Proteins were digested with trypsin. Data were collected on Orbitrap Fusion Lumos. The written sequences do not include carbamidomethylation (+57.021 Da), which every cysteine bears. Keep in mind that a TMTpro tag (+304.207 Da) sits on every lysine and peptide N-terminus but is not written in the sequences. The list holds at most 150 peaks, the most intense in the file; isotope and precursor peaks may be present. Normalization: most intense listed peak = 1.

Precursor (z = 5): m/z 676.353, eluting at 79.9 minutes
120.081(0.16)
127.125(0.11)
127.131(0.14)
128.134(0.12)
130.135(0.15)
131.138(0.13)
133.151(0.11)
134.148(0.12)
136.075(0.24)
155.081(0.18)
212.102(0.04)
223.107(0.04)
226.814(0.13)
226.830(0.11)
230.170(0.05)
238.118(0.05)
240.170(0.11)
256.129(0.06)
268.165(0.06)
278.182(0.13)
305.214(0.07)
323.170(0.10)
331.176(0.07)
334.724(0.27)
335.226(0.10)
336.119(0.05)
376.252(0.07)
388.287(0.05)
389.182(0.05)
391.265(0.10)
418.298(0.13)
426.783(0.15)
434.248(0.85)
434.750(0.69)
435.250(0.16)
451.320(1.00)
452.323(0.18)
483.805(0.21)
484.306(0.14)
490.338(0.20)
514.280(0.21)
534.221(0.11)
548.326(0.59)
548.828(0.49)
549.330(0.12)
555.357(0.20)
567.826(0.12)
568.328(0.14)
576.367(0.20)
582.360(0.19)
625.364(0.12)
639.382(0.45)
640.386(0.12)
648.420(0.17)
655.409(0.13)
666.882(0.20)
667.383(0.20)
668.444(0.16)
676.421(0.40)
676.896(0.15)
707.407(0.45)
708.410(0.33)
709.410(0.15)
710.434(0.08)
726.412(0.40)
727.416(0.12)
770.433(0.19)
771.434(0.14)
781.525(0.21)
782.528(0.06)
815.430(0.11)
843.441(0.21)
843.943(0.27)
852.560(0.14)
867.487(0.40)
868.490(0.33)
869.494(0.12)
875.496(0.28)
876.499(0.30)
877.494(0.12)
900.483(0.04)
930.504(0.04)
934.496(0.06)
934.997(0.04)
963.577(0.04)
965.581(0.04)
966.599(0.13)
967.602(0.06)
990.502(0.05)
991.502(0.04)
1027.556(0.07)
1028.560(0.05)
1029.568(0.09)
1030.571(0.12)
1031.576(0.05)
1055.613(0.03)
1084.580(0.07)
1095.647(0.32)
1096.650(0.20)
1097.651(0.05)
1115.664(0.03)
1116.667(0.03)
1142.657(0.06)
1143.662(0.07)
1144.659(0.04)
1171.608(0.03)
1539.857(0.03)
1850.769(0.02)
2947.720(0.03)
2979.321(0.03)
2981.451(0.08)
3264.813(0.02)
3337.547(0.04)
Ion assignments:
- y1 +K, 451.320
- y2 +M, 582.360
- y3 +G, 639.382
- y4 +S, 726.412
- y6 +GF, 930.504
- y7 +P, 1027.556
- y7(2+), 514.280
- y8 +G, 1084.580
- y9 +S, 1171.608
- b1 +L, 418.298
- b2 +H, 555.357
- b2(2+), 278.182
- b3 +L, 668.444
- b3(2+), 334.724
- b4 +I, 781.525
- b4(2+), 391.265
- b5 +A, 852.560
- b5(2+), 426.783
- b6 +N, 966.599
- b6(2+), 483.805
- b7 +E, 1095.647
- b7(2+), 548.326
- b9(2+) +PG, 625.364
- b13(2+), 843.441
- b10-H2O(2+), 666.882
- b15-H2O(2+), 934.496
- internal-PG, 155.081
- internal-GPG, 212.102
- internal-PGT-H2O, 238.118
- internal-PGT, 256.129
- internal-YDG, 336.119
- internal-PGFS, 389.182
- internal-PGTYD, 534.221
- immonium F, 120.081
- immonium Y, 136.075
- tag ion, 305.214
- tag reporter, 127.125
- tag reporter, 127.131
- tag reporter, 128.134
- tag reporter, 130.135
- tag reporter, 131.138
- tag reporter, 133.151
- tag reporter, 134.148
- b3(2+)+i, 335.226
- y1+i, 452.323
- b6(2+)+i, 484.306
- b7(2+)+i, 548.828
- b7(2+)+2i, 549.330
- y3+i, 640.386
- b10-H2O(2+)+i, 667.383
- y4+i, 727.416
- b4+i, 782.528
- b13(2+)+i, 843.943
- b15-H2O(2+)+i, 934.997
- b6+i, 967.602
- y7+i, 1028.560
- b7+i, 1096.650
- b7+2i, 1097.651
Candidate sequences:
- LHLIANEPGTYDGISASYSGPGFSGMK 99%
Modified residues: only the fixed ones; Elemental formula: C139[13C]14H235N33[15N]4O46S; Calculated monoisotopic mass: 3376.7259 Da; Explained intensity: 55%; Bonds covered: 17 of 26; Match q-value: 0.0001; Residues the ladder does not order: P8-G9, T10-G13, I14-Y18, G22-F23